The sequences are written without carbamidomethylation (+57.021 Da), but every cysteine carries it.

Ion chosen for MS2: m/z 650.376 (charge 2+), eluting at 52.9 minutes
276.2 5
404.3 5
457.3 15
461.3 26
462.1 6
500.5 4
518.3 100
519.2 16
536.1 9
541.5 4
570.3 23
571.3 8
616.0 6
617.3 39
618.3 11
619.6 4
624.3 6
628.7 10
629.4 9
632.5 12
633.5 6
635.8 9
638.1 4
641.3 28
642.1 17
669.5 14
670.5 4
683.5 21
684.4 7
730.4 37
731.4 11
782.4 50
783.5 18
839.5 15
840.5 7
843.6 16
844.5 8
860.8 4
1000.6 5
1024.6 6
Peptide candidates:
1. IDEVILVGGQTR (0.99)
PTMs: none; Calculated monoisotopic mass: 1298.7194 Da; Explained intensity: 79%; Bond coverage: 7 of 11; Observed mass: 1298.737 Da
Ion assignments: {"276.2": "y2+", "404.3": "y3+", "457.3": "b4+", "461.3": "y4+", "462.1": "y4+ isotope", "518.3": "y5+", "519.2": "y5+ isotope", "570.3": "b5+", "571.3": "b5+ isotope", "617.3": "y6+", "618.3": "y6+ isotope", "641.3": "p-H2O++", "683.5": "b6+", "684.4": "b6+ isotope", "730.4": "y7+", "731.4": "y7+ isotope", "782.4": "b7+", "783.5": "b7+ isotope", "839.5": "b8+", "840.5": "b8+ isotope", "843.6": "y8+", "844.5": "y8+ isotope", "1024.6": "b10+"}

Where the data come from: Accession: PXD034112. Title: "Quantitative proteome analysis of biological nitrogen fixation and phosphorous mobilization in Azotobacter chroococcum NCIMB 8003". The sample: organism: Azotobacter chroococcum; strain: NCIMB 8003; material: cells. Protease used: trypsin. The mass spectrometer used was Orbitrap Fusion, with CID as the fragmentation method. Low-resolution MS/MS; allow 0.5 m/z on fragment masses.